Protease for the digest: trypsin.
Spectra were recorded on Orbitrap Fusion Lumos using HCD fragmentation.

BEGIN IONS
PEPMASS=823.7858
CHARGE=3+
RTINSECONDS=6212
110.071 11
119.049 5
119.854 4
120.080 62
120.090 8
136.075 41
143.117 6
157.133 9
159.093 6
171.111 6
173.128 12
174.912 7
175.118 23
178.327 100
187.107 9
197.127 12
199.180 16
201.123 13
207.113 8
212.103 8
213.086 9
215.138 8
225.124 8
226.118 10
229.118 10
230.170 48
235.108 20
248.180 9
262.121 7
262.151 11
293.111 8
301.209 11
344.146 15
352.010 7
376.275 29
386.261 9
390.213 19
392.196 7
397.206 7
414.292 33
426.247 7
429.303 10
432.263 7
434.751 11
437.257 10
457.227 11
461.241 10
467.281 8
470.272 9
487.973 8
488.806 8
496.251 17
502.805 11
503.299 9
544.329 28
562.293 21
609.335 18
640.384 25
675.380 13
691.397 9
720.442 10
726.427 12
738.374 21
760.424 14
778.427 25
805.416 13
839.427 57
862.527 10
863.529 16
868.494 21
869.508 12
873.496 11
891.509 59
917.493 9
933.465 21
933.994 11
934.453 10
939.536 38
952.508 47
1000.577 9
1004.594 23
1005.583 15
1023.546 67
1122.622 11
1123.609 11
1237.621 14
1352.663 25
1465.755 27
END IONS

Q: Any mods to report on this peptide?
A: Yes, report a TMT 6/10/11-plex tag on K2.

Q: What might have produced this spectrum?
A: AK[TMT6plex]DFSLILDDVAITELSFSR
Confidence in the match: almost certain, 99%

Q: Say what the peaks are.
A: 120.08 is Imm-F, 175.12 is y1+, 230.17 is tag ion, 262.15 is y2+, 344.15 is internal LDD, 392.20 is y3-NH3+, 429.30 is b2+, 437.26 is b6-H2O++, 457.23 is internal ILDD, 496.25 is y4+, 502.81 is b7++, 544.33 is b3+, 609.34 is y5+, 691.40 is b4+, 738.37 is y6+, 760.42 is b5-H2O+, 778.43 is b5+, 839.43 is y7+, 873.50 is b6-H2O+, 891.51 is b6+, 952.51 is y8+, 1004.59 is b7+, 1023.55 is y9+, 1122.62 is y10+, 1352.66 is y12+, 1465.76 is y13+

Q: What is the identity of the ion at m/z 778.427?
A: mz=778.427; ion=b5+; description=the first 5 residues (AKDFS), charge 1+

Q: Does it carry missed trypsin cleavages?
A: 1 missed, following K2.

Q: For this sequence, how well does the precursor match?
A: The computed m/z is 823.7861; the error is therefore -0.4 ppm.

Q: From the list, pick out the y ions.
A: y1, y2, y4, y5, y6, y7, y8, y9, y10, y12 and y13.